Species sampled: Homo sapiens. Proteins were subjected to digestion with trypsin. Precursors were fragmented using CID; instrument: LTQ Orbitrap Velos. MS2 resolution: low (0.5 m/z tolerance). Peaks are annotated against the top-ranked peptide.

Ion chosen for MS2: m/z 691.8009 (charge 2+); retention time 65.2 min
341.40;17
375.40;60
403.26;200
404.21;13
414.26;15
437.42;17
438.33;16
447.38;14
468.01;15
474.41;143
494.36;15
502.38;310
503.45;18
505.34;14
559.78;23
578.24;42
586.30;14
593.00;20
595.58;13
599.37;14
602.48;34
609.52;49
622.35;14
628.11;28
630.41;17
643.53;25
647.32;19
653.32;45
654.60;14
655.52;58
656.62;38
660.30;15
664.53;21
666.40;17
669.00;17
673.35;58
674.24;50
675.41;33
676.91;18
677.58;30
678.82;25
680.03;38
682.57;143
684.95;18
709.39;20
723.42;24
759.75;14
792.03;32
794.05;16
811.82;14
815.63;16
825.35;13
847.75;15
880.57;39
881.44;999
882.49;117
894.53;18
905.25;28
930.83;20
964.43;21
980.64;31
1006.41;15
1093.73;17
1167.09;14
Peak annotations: 655.52 = y5, 881.44 = y7 +PE, 980.64 = y8 +V, 403.26 = b4, 502.38 = b5 +V, 375.40 = a4, 474.41 = a5, 682.57 = precursor-H2O(2+), 404.21 = b4 iso1, 503.45 = b5 iso1, 882.49 = y7 iso1
Sequence: [-17.0265]-QSGFVPESMFDR, probability 95%
Mods: cyclisation to pyroglutamate on the N-terminus
Formula: C61H87N15O20S
Precursor error: -7.2 ppm
Intensity explained: 63%
Cleavages seen: 3 of 11
Taxon: Homo sapiens